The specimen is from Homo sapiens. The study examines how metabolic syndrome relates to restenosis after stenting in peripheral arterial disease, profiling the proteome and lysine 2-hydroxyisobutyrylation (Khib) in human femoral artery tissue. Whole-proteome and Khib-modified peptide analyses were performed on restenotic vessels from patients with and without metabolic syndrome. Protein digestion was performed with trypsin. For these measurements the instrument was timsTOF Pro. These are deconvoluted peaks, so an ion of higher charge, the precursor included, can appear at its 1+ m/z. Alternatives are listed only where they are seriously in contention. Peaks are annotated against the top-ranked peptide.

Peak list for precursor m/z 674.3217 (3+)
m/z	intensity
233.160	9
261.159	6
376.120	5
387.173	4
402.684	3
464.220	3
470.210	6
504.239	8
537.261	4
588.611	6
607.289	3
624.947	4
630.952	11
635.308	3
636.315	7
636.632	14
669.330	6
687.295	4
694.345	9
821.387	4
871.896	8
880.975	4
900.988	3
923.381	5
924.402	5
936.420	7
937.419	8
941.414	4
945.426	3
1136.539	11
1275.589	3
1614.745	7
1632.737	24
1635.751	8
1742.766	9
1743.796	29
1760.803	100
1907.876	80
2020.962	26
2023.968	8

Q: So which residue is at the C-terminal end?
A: It is lysine (K).

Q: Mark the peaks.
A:
m/z 261.159: b2
m/z 376.120: int MDE
m/z 402.684: y6-NH3^2
m/z 504.239: b4
m/z 635.308: y5
m/z 636.632: y15^3
m/z 821.387: y6
m/z 871.896: y14-H2O^2
m/z 936.420: y7
m/z 937.419: y7 13C
m/z 945.426: y15-H2O^2
m/z 1136.539: y9
m/z 1614.745: y13-H2O
m/z 1632.737: b13
m/z 1742.766: y14-H2O
m/z 1743.796: y14-NH3
m/z 1760.803: y14
m/z 1907.876: y15
m/z 2020.962: p

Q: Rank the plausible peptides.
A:
* LFQDMLHSIDWMDEIK (0.99)